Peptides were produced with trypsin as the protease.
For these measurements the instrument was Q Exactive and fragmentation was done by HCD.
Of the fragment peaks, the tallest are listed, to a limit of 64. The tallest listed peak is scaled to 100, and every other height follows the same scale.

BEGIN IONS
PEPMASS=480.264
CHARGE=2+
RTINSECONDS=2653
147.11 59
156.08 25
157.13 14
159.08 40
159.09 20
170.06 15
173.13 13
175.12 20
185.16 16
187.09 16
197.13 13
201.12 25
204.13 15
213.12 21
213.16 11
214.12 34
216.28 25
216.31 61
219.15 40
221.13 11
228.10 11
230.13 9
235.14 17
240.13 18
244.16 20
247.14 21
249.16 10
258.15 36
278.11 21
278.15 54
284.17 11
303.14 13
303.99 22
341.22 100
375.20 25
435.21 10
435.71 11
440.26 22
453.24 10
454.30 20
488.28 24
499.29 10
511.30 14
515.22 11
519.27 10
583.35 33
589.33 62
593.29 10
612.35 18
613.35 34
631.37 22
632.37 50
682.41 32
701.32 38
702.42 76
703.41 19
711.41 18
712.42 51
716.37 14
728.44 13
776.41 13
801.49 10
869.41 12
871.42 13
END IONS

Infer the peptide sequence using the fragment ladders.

The precursor sits at m/z 480.264 with charge 2+, so the neutral mass is 958.513 Da.

Take water plus a proton (19.018) as the start and read the y series from the C-terminus:
y1 147.11: +128.09 = K
y2 244.16: +97.05 = P
y3 341.22: +97.06 = P
y4 454.30: +113.08 = L/I
y5 583.35: +129.05 = E
y6 682.41: +99.06 = V
Delta mass, final y ion to intact peptide (MH+): 277.11 = perhaps N + Y (order unknown)

Partial sequence: <277.11>VELPPK. Any L could be I.

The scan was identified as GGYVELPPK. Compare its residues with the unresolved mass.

- GGY: calculated 277.106, observed 277.11
Total: 958.512 Da calculated, 958.513 Da from the precursor.

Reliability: high, 99%
Annotation: 341.22 (y3+), 147.11 (y1+), 583.35 (y5+), 682.41 (y6+), 278.11 (b3+), 244.16 (y2+), 454.30 (y4+)
Apparently also in the isolation window: FVVTAPPAR (2+), giving 175.12 (y1+), 247.14 (b2+), 440.26 (y4+), 511.30 (y5+), 612.35 (y6+), 711.41 (y7+)